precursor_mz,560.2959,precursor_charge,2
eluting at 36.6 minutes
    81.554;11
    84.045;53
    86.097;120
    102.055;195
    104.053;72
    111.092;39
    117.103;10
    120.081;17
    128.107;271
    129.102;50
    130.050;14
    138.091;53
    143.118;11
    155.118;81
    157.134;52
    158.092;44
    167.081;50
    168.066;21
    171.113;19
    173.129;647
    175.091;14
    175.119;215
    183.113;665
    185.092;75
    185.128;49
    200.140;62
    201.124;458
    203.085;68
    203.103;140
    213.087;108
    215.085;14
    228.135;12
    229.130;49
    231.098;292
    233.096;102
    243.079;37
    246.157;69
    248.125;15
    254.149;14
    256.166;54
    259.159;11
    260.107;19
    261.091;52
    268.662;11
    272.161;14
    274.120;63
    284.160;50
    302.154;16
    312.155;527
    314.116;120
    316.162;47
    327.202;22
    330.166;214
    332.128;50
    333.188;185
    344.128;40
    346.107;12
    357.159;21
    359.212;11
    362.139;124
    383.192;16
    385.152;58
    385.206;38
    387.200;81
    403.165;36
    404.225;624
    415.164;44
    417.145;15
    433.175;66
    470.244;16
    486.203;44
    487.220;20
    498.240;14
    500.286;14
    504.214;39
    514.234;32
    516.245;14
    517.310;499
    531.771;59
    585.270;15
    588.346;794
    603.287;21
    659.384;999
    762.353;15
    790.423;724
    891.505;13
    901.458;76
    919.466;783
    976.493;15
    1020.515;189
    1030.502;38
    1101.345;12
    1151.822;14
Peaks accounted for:
y1 175.12
y2 246.16
y3 333.19
y4 404.23
y5 517.31
y5 2+ 259.16
y6 588.35
y7 659.38
y8 790.42
y9 919.47
y10 1020.52
b2 201.12
b3 330.17
b6 603.29
y1-NH3 158.09
y2-NH3 229.13
y3-NH3 316.16
y4-NH3 387.20
y5-NH3 500.29
y9-H2O 901.46
b2-H2O 183.11
b3-H2O 312.16
b5-H2O 514.23
b6-H2O 585.27
a2 173.13
internal AI-CO 157.13
internal MA-CO 175.09
internal AI 185.13
internal MA 203.09
internal TE-CO 203.10
internal TE-H2O 213.09
internal TE 231.10
internal EM-CO 233.10
internal EM-H2O 243.08
internal IAS-H2O 254.15
internal AAI 256.17
internal EM 261.09
internal IAS 272.16
internal MAA 274.12
internal EMA-H2O 314.12
internal AAIA 327.20
internal EMA 332.13
internal TEM-H2O 344.13
internal TEM 362.14
internal EMAA 403.17
internal TEMA 433.18
Imm-E-H2O 84.05
Imm-L/I 86.10
Imm-E 102.06
Imm-M 104.05
Proposed peptide: VTEMAAIASAR
Estimated probability: 99%
Modified residues: none | Molecular formula: C46H82N14O16S | Intensity explained: 87% | Backbone bonds with an ion: 10 of 10 | Protein match: Fructose-1,6-bisphosphatase (glpX, Q1D3Z7) | Residues whose order the peaks leave open: none

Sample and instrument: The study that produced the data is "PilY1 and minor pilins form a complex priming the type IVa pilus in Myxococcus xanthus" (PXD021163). The sample analysed here came from Myxococcus xanthus DK 1622. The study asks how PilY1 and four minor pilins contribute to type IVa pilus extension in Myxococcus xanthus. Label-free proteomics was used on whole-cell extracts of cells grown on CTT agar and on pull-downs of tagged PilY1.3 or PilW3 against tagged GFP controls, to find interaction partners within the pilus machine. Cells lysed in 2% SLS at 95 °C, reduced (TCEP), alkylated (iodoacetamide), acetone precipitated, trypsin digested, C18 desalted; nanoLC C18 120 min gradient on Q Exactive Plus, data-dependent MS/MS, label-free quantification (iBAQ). Conditions of this sample: strain: DK1622 derivative. The digest was prepared with trypsin.